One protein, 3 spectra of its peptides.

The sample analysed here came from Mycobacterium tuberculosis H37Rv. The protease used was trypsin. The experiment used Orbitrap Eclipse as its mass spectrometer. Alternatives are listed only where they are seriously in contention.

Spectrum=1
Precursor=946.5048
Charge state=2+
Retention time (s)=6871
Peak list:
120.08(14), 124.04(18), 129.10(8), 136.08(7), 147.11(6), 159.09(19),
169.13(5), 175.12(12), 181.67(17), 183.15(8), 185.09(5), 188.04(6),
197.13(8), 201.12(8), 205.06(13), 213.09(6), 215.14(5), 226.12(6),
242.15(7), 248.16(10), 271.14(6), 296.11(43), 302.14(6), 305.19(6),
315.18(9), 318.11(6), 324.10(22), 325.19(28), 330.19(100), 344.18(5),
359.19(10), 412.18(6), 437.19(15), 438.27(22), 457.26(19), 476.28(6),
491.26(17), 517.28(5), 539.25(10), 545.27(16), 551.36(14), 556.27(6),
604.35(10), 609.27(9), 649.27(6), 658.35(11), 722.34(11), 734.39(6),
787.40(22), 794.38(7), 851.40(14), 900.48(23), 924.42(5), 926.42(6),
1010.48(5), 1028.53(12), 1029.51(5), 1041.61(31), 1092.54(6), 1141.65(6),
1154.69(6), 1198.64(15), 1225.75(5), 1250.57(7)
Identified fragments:
| m/z | ion |
|---|---|
| 147.11 | y1+ +K |
| 248.16 | y2+ +T |
| 305.19 | y3+ +G |
| 491.26 | y4+ +W |
| 604.35 | y5+ +I |
| 1041.61 | y9+ |
| 1154.69 | y10+ +I |
| 1225.75 | y11+ +A |
| 324.10 | b2+ +C[Carbamidomethyl]Y |
| 437.19 | b3+ +L |
| 851.40 | b7+ |
| 129.10 | y1-H2O+ |
| 649.27 | b5-H2O+ |
| 1029.51 | b9-H2O+ |
| 296.11 | a2+ |
| 302.14 | internal TEA |
| 325.19 | internal PVQ |
| 344.18 | internal LTE |
| 438.27 | internal IPVQ |
| 551.36 | internal PVQII |
| 136.08 | Imm-Y |
| 159.09 | Imm-W |
Likeliest peptide: C[Carbamidomethyl]YLTEAIPVQIIWGTK
Chance of being right: 0.99

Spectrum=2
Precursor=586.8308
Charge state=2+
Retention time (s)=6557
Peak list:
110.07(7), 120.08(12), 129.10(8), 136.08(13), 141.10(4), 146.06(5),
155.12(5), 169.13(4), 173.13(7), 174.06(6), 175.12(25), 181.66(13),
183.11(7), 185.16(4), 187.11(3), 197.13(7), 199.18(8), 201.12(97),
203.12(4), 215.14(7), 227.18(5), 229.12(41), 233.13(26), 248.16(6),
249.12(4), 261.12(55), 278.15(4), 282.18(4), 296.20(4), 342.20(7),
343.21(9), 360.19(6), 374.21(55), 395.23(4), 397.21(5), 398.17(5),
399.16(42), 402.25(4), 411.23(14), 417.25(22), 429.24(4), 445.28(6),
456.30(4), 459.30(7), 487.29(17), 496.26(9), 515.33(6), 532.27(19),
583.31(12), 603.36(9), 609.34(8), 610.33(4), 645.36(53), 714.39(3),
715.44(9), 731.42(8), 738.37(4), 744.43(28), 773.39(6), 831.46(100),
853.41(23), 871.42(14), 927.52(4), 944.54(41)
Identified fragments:
| m/z | ion |
|---|---|
| 175.12 | y1+ +R |
| 417.25 | y3+ +IE |
| 532.27 | y4+ +D |
| 645.36 | y5+ +L |
| 744.43 | y6+ +V |
| 831.46 | y7+ +S |
| 944.54 | y8+ +L |
| 229.12 | b2+ +DL |
| 342.20 | b3+ +L |
| 429.24 | b4+ +S |
| 927.52 | y8-NH3+ |
| 411.23 | b4-H2O+ |
| 201.12 | a2+ |
| 187.11 | internal SV |
| 199.18 | internal LL-CO |
| 227.18 | internal LL |
Likeliest peptide: DLLSVLDIER
Chance of being right: 0.99

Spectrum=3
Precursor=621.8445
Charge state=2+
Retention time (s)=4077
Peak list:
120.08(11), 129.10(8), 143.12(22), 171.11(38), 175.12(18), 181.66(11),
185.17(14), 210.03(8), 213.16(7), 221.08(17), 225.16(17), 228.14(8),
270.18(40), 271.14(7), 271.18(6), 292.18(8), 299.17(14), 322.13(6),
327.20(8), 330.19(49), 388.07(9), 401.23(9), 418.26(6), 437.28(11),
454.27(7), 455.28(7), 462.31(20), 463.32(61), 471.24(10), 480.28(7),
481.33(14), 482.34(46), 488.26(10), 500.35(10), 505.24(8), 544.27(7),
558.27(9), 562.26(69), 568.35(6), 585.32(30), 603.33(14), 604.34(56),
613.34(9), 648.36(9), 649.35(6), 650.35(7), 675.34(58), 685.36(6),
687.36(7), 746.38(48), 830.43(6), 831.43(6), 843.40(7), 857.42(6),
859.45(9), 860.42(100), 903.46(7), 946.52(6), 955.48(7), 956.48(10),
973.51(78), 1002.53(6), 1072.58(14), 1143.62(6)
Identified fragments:
| m/z | ion |
|---|---|
| 175.12 | y1+ +R |
| 505.24 | y4+ +SNE |
| 562.26 | y5+ +G |
| 675.34 | y6+ +I |
| 746.38 | y7+ +A |
| 860.42 | y8+ +N |
| 973.51 | y9+ +L |
| 1072.58 | y10+ +V |
| 1143.62 | y11+ +A |
| 171.11 | b2+ +VA |
| 270.18 | b3+ +V |
| 568.35 | b6+ +LNA |
| 843.40 | y8-NH3+ |
| 956.48 | y9-NH3+ |
| 480.28 | b5-NH3+ |
| 143.12 | a2+ |
| 613.34 | prec-NH3++ |
| 185.17 | internal VL-CO |
| 213.16 | internal VL |
| 228.14 | internal LN |
| 299.17 | internal LNA |
| 327.20 | internal VLN |
Likeliest peptide: VAVLNAIGSNER
Chance of being right: 0.99

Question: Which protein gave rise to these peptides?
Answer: Uncharacterized protein Rv2715 (Rv2715, P9WNH3).

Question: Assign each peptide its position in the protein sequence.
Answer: DLLSVLDIER (95-104), CYLTEAIPVQIIWGTK (231-246), VAVLNAIGSNER (327-338).

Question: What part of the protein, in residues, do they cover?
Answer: 38 out of 341 residues (11%).